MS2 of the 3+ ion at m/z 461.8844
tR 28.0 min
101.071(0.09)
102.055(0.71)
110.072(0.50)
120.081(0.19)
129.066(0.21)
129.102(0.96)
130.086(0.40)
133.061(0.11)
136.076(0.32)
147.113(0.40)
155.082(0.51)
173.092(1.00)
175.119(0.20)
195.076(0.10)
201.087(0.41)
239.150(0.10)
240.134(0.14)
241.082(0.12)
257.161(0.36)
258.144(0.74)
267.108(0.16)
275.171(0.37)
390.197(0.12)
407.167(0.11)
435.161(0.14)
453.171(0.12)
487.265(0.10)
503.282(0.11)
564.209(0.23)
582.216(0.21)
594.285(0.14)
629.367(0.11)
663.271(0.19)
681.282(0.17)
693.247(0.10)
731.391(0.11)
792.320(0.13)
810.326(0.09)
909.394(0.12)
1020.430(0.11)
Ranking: {"AEEADHEVLDQK": "99%"}
Modified residues: none; Formula: C57H90N16O24; Theoretical neutral mass: 1382.6314 Da; Mass error: -0.0 ppm; Share of listed intensity explained: 61%; Bond coverage: 6 of 11; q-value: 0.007; From protein: Golgin subfamily B member 1 (GOLGB1, Q14789); Precursor neutral mass: 1382.631 Da; Stretches of unproven order: A1-E2, E3-H6, E7-V8
Ion assignments:
101.071(0.09) "immonium Q"
102.055(0.71) "immonium E"
110.072(0.50) "immonium H"
120.081(0.19) "none"
129.066(0.21) "none"
129.102(0.96) "y1-18"
130.086(0.40) "y1-17"
133.061(0.11) "none"
136.076(0.32) "none"
147.113(0.40) "y1"
155.082(0.51) "none"
173.092(1.00) "a2"
175.119(0.20) "none"
195.076(0.10) "none"
201.087(0.41) "b2"
239.150(0.10) "none"
240.134(0.14) "none"
241.082(0.12) "none"
257.161(0.36) "y2-18"
258.144(0.74) "y2-17"
267.108(0.16) "none"
275.171(0.37) "y2"
390.197(0.12) "y3"
407.167(0.11) "none"
435.161(0.14) "none"
453.171(0.12) "internal-EADH"
487.265(0.10) "none"
503.282(0.11) "y4"
564.209(0.23) "none"
582.216(0.21) "none"
594.285(0.14) "none"
629.367(0.11) "none"
663.271(0.19) "none"
681.282(0.17) "none"
693.247(0.10) "none"
731.391(0.11) "y6"
792.320(0.13) "none"
810.326(0.09) "none"
909.394(0.12) "none"
1020.430(0.11) "none"

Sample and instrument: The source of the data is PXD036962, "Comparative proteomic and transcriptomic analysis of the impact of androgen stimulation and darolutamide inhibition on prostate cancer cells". Sampled organism(s): Homo sapiens. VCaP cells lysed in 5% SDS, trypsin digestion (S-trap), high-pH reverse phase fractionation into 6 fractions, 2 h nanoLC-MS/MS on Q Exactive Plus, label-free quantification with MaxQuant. Experimental condition: strain: VCaP; material: prostate cancer cell line. Proteolytic enzyme: trypsin. The mass spectrometer used was Q Exactive Plus, with HCD as the fragmentation method.